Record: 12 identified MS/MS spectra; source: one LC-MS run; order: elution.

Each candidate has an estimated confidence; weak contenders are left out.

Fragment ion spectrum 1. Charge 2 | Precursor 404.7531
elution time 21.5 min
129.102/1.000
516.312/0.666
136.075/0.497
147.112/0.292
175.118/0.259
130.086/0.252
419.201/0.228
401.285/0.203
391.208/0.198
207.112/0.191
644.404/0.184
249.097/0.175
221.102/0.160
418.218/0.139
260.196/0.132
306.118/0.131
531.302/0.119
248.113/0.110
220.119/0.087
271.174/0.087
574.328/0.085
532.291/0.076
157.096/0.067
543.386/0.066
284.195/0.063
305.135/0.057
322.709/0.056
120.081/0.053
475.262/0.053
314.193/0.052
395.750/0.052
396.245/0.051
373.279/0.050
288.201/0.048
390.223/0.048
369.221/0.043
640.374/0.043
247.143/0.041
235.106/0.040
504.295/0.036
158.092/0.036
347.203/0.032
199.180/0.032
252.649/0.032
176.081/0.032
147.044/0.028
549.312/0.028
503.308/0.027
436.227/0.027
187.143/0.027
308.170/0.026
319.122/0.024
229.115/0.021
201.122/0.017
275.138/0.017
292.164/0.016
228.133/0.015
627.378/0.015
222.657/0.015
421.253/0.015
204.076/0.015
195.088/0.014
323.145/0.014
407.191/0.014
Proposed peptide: QHGIILK
Certainty: 98%
Not ruled out: nothing close
Peak labels: 129.10 y1-H2O, 130.09 y1-NH3, 147.11 y1, 248.11 b2-H2O, 249.10 b2-NH3, 260.20 y2, 284.20 int GII, 305.14 b3-H2O, 306.12 b3-NH3, 308.17 int HGI, 323.15 b3, 373.28 y3, 395.75 p-H2O²⁺, 396.25 p-NH3²⁺, 418.22 b4-H2O, 419.20 b4-NH3, 421.25 int HGII, 436.23 b4, 531.30 b5-H2O, 532.29 b5-NH3, 543.39 y5, 549.31 b5

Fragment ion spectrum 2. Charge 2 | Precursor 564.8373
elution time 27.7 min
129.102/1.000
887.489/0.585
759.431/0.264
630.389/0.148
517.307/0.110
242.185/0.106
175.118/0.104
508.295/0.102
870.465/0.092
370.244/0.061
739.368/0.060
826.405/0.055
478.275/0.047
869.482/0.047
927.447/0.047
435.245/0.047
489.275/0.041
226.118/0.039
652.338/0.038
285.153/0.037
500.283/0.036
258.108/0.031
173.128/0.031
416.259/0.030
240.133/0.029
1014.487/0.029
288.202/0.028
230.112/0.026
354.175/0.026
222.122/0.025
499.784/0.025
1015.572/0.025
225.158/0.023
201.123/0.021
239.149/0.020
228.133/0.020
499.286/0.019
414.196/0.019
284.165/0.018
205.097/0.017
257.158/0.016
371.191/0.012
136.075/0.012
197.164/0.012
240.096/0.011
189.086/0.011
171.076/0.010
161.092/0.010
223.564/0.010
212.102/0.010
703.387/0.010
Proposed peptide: IKQEITQLR
Certainty: 99%
Not ruled out: nothing close
Peak labels: 175.12 y1, 212.10 int TQ-H2O, 225.16 b2-NH3, 230.11 int TQ, 240.10 int QE-H2O, 242.19 b2, 257.16 int KQ, 258.11 int QE, 288.20 y2, 370.24 b3, 371.19 int QEI, 416.26 y3, 435.25 y7-H2O²⁺, 499.29 b4, 499.78 y8-NH3²⁺, 500.28 y4-NH3, 508.30 y8²⁺, 517.31 y4, 630.39 y5, 759.43 y6, 869.48 y7-H2O, 870.47 y7-NH3, 887.49 y7

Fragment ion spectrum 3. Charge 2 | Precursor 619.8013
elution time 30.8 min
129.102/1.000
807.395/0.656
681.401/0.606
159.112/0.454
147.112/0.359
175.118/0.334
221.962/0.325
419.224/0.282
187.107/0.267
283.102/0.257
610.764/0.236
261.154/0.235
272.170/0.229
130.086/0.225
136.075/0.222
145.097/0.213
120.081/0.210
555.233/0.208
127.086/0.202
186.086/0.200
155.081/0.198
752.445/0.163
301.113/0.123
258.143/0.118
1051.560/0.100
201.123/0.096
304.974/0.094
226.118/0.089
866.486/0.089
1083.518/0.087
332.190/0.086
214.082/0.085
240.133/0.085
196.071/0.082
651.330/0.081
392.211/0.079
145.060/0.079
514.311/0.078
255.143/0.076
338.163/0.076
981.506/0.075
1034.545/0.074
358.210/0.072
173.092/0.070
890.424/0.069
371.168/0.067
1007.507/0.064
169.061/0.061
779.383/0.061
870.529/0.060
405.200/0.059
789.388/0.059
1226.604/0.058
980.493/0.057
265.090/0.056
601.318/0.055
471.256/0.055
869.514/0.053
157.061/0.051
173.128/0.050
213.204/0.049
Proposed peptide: GSSSLGMTVSANK
Certainty: 99%
Not ruled out: nothing close
Peak labels: 129.10 y1-H2O, 130.09 y1-NH3, 145.06 b2, 147.11 y1, 214.08 b3-H2O, 240.13 int SLG-H2O, 258.14 int SLG, 261.15 y2, 301.11 b4-H2O, 332.19 y3, 419.22 y4, 601.32 y6-H2O, 789.39 y8-H2O, 807.40 y8, 1007.51 y10

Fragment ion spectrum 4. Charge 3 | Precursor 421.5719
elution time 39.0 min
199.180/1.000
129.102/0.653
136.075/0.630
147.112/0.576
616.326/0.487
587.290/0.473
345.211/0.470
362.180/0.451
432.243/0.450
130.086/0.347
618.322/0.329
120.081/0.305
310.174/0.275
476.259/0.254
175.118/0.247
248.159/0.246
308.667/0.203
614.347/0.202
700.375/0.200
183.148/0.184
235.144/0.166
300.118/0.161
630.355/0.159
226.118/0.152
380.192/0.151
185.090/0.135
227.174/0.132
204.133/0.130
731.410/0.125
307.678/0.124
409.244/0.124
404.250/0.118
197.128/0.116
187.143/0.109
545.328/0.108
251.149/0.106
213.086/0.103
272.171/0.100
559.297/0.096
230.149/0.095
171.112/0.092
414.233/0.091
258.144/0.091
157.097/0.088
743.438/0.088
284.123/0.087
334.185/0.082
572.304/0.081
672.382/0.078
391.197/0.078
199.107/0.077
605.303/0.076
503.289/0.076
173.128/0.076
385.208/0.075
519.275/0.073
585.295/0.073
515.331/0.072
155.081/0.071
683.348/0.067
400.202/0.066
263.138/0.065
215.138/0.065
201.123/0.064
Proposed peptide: ELHPQLLSPTK
Certainty: 99%
Not ruled out: nothing close
Peak labels: 129.10 y1-H2O, 130.09 y1-NH3, 147.11 y1, 215.14 a2, 230.15 y2-H2O, 248.16 y2, 345.21 y3, 362.18 b3-H2O, 380.19 b3, 414.23 y4-H2O, 432.24 y4, 476.26 int LHPQ, 545.33 y5, 587.29 b5-H2O, 605.30 b5, 700.38 b6-H2O

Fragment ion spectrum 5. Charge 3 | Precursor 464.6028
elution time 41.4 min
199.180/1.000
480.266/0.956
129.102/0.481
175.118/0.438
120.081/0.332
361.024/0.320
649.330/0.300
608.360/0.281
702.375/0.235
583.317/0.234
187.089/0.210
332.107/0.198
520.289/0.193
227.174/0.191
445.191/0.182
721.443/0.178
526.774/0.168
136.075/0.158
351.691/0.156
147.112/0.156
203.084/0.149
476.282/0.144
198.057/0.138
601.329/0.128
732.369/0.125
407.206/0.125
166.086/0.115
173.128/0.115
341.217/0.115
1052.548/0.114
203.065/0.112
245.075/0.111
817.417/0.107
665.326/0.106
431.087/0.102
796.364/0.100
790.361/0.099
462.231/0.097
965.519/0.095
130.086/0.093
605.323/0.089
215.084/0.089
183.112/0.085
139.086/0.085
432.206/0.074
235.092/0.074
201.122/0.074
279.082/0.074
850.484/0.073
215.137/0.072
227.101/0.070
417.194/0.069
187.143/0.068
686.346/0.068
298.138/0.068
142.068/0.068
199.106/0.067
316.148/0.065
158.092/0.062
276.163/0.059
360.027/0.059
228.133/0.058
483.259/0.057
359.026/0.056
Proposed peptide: LILSDELKPAHR
Certainty: 99%
Not ruled out: nothing close
Peak labels: 158.09 y1-NH3, 175.12 y1, 199.18 a2, 227.17 b2, 298.14 int LSD-H2O, 316.15 int LSD, 332.11 int SDE, 445.19 int LSDE, 480.27 y4, 483.26 y8²⁺, 526.77 y9²⁺, 583.32 y10²⁺, 608.36 y5, 721.44 y6, 850.48 y7, 965.52 y8, 1052.55 y9
Looks chimeric with: MM[+15.9949]EIMTR [z=2] - 276.16 y2, 279.08 b2, 407.21 y3, 520.29 y4, 649.33 y5, 796.36 y6

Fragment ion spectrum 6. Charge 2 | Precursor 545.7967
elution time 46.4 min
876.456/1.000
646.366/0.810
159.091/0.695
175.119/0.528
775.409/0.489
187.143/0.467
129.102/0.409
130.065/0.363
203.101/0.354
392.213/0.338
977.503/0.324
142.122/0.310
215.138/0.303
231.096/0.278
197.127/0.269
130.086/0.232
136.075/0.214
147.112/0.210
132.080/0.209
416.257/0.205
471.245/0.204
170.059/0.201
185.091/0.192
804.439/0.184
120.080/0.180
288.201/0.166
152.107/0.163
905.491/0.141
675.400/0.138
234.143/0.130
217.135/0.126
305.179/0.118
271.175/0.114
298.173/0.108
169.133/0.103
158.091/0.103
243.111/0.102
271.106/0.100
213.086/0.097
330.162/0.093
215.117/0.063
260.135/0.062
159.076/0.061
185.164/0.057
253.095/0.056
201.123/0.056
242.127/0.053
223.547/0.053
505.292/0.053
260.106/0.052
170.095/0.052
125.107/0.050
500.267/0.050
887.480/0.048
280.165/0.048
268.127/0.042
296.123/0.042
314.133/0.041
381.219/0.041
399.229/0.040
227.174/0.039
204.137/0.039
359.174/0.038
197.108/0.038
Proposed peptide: LTTEVMQIR
Certainty: 99%
Not ruled out: nothing close
Peak labels: 158.09 y1-NH3, 175.12 y1, 185.09 int TT-H2O, 187.14 a2, 197.13 b2-H2O, 203.10 int TT, 213.09 int TE-H2O, 215.14 b2, 231.10 int TE, 260.11 int MQ, 271.18 y2-NH3, 288.20 y2, 298.17 b3-H2O, 330.16 int TEV, 359.17 int VMQ, 399.23 y3-NH3, 416.26 y3, 646.37 y5, 775.41 y6, 876.46 y7, 977.50 y8

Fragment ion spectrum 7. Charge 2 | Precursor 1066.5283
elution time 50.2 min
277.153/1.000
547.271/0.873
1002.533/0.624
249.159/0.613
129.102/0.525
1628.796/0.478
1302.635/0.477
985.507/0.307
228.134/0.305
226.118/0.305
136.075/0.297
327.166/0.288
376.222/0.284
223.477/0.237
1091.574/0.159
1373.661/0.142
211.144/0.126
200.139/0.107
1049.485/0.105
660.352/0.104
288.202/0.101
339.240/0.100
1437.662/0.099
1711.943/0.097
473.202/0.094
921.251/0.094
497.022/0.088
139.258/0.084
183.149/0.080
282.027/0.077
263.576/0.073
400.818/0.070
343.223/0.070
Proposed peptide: IYVQPQTPQSQMALPSSEK
Certainty: 90%
Not ruled out: nothing close
Peak labels: 129.10 y1-H2O, 136.08 immonium Y, 183.15 int LP-CO, 200.14 int VQ-CO, 211.14 int LP, 226.12 int QP, 228.13 int VQ, 249.16 a2, 277.15 b2, 327.17 int PQT, 376.22 b3, 547.27 y5, 660.35 y6, 1302.64 y12, 1628.80 y15

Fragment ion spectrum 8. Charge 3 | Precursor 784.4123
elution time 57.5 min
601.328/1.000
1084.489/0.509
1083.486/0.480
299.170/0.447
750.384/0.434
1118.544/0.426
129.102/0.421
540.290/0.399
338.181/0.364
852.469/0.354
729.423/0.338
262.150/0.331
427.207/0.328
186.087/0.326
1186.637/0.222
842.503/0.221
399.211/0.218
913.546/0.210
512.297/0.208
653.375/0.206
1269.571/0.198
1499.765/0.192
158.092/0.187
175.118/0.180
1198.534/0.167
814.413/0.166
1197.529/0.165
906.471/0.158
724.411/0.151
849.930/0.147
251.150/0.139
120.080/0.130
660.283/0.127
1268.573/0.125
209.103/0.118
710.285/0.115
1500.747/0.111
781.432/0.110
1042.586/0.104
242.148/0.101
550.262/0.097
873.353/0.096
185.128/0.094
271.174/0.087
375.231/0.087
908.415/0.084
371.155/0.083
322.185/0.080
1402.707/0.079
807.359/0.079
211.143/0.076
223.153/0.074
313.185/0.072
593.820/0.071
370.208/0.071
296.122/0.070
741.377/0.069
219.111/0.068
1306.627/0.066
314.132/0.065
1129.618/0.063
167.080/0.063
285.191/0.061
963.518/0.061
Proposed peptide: FAAHLLAGAPSEGSEALKPELSR
Certainty: 99%
Not ruled out: nothing close
Peak labels: 120.08 immonium F, 158.09 y1-NH3, 175.12 y1, 185.13 int LA, 209.10 int AH, 219.11 b2, 223.15 int HL-CO, 242.15 int LAG, 251.15 int HL, 262.15 y2, 296.12 int PSE-H2O, 313.19 int LAGA, 314.13 int PSE, 322.19 int AHL, 371.16 int PSEG, 375.23 y3, 399.21 a4, 427.21 b4, 512.30 a5, 540.29 b5, 593.82 y11²⁺, 601.33 y5, 653.38 b6, 724.41 b7, 729.42 y6, 741.38 y14-H2O²⁺, 750.38 y14²⁺, 781.43 b8, 814.41 y16²⁺, 842.50 y7, 849.93 y17²⁺, 852.47 b9, 906.47 y18²⁺, 913.55 y8, 1042.59 y9, 1129.62 y10, 1186.64 y11, 1402.71 y13, 1499.77 y14
Looks chimeric with: NALANPLYC[+57.0215]PDYR [z=2] - 186.09 b2, 299.17 b3, 338.18 y2, 370.21 b4, 550.26 y4, 710.29 y5, 873.35 y6, 1083.49 y8, 1197.53 y9, 1268.57 y10

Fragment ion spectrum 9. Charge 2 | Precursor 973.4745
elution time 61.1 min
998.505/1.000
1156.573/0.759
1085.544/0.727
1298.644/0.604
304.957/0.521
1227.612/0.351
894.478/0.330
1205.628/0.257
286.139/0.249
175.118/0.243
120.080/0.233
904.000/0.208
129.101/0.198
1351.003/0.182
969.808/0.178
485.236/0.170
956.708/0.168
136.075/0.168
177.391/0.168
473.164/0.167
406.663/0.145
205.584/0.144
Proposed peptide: DLGAQYAAASPAWAAAQQR
Certainty: 90%
Not ruled out: nothing close
Peak labels: 136.08 immonium Y, 175.12 y1, 286.14 b3, 485.24 b5, 998.51 y9, 1085.54 y10, 1156.57 y11, 1227.61 y12, 1298.64 y13

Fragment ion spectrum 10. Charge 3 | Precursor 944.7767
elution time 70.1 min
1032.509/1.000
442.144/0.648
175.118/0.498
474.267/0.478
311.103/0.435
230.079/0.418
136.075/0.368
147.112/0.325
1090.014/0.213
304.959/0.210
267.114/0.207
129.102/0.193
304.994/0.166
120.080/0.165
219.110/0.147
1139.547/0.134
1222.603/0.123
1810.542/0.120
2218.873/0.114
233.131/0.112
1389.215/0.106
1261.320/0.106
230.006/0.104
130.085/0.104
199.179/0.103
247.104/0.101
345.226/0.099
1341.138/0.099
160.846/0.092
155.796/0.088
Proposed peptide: YM[+15.9949]MIVDPAISSAGPAGSYRPYDEGLR
Certainty: 85%
Not ruled out: YMM[+15.9949]IVDPAISSAGPAGSYRPYDEGLR (prob. 5%)
Peak labels for the first candidate: 136.08 immonium Y, 175.12 y1, 247.10 b2-CH4SO, 311.10 b2, 345.23 y3, 442.14 b3, 474.27 y4, 1032.51 y20²⁺, 1090.01 y21²⁺, 1139.55 y22²⁺

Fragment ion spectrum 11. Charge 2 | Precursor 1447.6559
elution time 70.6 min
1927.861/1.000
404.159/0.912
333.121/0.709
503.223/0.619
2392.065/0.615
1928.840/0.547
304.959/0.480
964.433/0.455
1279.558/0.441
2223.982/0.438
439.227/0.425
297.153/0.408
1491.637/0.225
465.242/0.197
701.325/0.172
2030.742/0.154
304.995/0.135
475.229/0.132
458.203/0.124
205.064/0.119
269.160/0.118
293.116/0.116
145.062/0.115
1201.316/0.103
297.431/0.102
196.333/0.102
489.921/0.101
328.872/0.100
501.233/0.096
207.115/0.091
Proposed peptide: M[+15.9949]GQAVPAPAGAPPGGQPDYSAAWAEYYR
Certainty: 90%
Not ruled out: nothing close
Peak labels: 205.06 b2, 297.15 int APAG, 333.12 b3, 404.16 b4, 439.23 b5-CH4SO, 458.20 int AWAE, 465.24 int PAPAGA, 475.23 a5, 503.22 b5, 701.33 y5, 964.43 y17²⁺, 1279.56 y10, 1491.64 y12, 1927.86 y17, 2223.98 y21, 2392.07 y23

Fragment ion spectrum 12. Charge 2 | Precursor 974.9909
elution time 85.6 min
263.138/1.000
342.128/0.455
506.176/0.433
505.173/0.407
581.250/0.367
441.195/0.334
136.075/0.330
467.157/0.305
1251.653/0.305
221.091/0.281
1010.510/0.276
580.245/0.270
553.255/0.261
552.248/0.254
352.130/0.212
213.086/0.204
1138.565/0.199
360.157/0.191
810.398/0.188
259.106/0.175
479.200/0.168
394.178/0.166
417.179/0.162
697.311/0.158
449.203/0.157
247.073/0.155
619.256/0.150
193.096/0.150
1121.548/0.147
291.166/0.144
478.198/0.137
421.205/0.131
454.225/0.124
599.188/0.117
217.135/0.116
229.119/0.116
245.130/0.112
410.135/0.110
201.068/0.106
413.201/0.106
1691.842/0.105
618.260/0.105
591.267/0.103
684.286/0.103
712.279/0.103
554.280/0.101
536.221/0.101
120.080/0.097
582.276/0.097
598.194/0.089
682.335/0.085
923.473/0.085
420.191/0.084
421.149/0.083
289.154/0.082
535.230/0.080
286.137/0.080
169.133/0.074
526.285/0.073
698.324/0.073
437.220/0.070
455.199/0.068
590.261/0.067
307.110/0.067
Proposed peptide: SGIPDEVLQSILDQYSGK
Certainty: 99%
Not ruled out: nothing close
Peak labels: 136.08 immonium Y, 291.17 y3, 342.13 int PDE, 441.20 int PDEV, 454.23 y4, 554.28 int PDEVL, 581.25 b6-H2O, 582.28 y5, 682.34 int PDEVLQ, 697.31 y6, 698.32 b7, 810.40 y7, 923.47 y8, 1010.51 y9, 1121.55 y10-NH3, 1138.57 y10, 1251.65 y11, 1691.84 y15

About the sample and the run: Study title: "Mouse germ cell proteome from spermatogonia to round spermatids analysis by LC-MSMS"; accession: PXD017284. The sample is from Mus musculus. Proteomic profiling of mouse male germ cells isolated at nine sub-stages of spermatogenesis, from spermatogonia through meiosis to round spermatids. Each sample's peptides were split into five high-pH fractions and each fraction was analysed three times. The sample: material: male germ cells; fraction: fraction 3. The peptides result from digestion with trypsin. Fragmentation by HCD; spectra measured on Q Exactive HF.